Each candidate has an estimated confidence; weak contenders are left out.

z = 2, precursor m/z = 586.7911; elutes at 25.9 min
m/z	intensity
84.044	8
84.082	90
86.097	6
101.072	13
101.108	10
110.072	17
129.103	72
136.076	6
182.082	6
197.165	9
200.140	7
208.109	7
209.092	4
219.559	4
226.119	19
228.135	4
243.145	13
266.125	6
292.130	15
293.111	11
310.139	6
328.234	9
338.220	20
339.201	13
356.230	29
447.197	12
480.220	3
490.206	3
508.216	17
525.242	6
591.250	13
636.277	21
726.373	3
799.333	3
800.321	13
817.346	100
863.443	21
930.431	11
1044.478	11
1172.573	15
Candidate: KNIPEGSHQY
Est. probability: 99%
Formula: C51H77N15O17
Monoisotopic mass: 1171.5622 Da
Backbone bonds with an ion: 7 of 9
Order taken from the database: P4-E5, G6-S7
What each peak is: 84.044 imm(E-H2O); 84.082 imm(K-NH3); 86.097 imm(L/I); 101.072 imm(Q); 101.108 a1; 110.072 imm(H); 136.076 imm(Y); 182.082 y1; 200.140 int(NI-CO); 226.119 b2-NH3; 228.135 int(NI); 243.145 b2; 266.125 int(HQ); 292.130 y2-H2O; 293.111 y2-NH3; 310.139 y2; 328.234 a3; 338.220 b3-H2O; 339.201 b3-NH3; 356.230 b3; 447.197 y3; 508.216 int(PEGSH); 591.250 y5; 636.277 int(PEGSHQ); 726.373 b7; 799.333 y7-H2O; 800.321 y7-NH3; 817.346 y7; 863.443 b8; 930.431 y8; 1044.478 y9; 1172.573 parent

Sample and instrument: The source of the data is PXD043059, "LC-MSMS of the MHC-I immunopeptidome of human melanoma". The sample was taken from Homo sapiens. Recorded for this sample: extract: MHC class I immunoprecipitated peptides. These peptides were analyzed without prior protease digestion. Note that the instrument was orbitrap.